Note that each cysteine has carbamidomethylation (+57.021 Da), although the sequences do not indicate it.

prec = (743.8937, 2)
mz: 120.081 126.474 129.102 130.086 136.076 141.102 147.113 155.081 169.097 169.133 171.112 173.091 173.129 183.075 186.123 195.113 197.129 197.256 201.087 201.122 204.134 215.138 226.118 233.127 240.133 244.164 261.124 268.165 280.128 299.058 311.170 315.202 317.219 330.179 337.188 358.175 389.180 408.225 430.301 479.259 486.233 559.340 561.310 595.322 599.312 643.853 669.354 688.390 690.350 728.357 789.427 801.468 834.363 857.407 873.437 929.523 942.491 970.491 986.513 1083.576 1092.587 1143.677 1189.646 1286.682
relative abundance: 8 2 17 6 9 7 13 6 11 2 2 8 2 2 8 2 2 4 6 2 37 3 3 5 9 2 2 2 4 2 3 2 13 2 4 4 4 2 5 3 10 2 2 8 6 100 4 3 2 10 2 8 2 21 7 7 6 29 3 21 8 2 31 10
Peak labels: {"643.853": "y11++", "204.134": "y2", "1189.646": "y10", "129.102": "y1-H2O", "147.113": "y1", "317.219": "y3", "169.097": "int(AP)", "1286.682": "y11", "486.233": "int(PPYQ)", "728.357": "int(PPYQLE)", "136.076": "Y immonium", "173.091": "a2", "801.468": "y7", "186.123": "y2-H2O", "1092.587": "y9", "595.322": "y10++", "929.523": "y8", "141.102": "int(AP-CO)", "201.087": "b2", "130.086": "y1-NH3", "430.301": "y4", "233.127": "int(PY-CO)", "280.128": "b3-H2O", "389.180": "int(PYQ)", "358.175": "int(PPY)", "688.390": "y6", "183.075": "b2-H2O", "559.340": "y5", "261.124": "int(PY)", "171.112": "int(IG)", "195.113": "int(PP)"}
Candidate: EAPPYQLEELIGK
Estimated confidence: 0.99
Chemical formula: C68H107N15O22
Theoretical neutral mass: 1485.7715 Da
Precursor error: +0.9 ppm
Bonds covered: 11 of 12
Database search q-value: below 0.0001
Order not shown by the fragments: E1-A2

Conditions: The biological source of the sample is Sordaria macrospora. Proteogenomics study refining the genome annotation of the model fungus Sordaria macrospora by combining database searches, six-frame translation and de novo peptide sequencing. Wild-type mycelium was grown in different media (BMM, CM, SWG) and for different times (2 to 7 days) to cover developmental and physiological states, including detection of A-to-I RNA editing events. The sample: strain: R19027 (wild type); genotype: wild type; genome: PRJNA391581; material: mycelium; time: 7 days; medium: BMM liquid medium; method: trypsin digestion, pH 8. Protease used: trypsin.